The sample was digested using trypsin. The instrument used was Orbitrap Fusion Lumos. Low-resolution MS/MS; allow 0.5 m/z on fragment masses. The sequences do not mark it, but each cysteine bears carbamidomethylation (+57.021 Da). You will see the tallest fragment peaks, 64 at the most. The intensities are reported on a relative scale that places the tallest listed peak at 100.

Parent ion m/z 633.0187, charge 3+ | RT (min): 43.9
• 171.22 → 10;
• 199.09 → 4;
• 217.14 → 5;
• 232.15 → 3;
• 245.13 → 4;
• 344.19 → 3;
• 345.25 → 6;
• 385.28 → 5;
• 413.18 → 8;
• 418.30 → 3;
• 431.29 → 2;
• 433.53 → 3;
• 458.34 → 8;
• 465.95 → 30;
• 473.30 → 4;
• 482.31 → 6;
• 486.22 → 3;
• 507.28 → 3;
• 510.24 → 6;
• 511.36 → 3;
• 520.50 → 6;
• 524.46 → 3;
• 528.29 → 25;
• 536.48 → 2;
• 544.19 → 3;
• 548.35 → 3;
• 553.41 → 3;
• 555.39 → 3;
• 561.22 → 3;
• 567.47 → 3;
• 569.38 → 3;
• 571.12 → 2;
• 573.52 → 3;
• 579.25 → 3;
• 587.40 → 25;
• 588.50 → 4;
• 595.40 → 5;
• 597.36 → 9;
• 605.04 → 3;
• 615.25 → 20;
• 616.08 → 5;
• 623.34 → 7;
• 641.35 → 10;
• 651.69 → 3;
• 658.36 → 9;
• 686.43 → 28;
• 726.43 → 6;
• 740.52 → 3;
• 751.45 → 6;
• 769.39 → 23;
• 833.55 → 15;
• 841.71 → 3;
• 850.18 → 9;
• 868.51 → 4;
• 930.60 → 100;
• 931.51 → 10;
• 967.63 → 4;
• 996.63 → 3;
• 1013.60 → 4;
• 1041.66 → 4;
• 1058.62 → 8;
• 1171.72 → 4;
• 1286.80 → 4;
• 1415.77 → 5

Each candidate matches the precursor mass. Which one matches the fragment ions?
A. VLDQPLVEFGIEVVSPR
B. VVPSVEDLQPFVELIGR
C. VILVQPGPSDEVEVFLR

The peptide is VVPSVEDLQPFVELIGR (B).

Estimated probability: 99%
Fragment annotation: 232.15 y2+ +GR, 345.25 y3+ +I, 458.34 y4+ +L, 587.40 y5+ +E, 686.43 y6+ +V, 833.55 y7+ +F, 930.60 y8+ +P, 465.95 y8++, 1058.62 y9+ +Q, 1171.72 y10+ +L, 1286.80 y11+ +D, 1415.77 y12+ +E, 850.18 y15++ +PSV, 199.09 b2+ +VV, 482.31 b5+ +PSV, 726.43 b7+ +ED, 967.63 b9+ +LQ, 569.38 y5-H2O+, 597.36 b11-H2O++, 171.22 a2+, 588.50 y5+ isotope, 931.51 y8+ isotope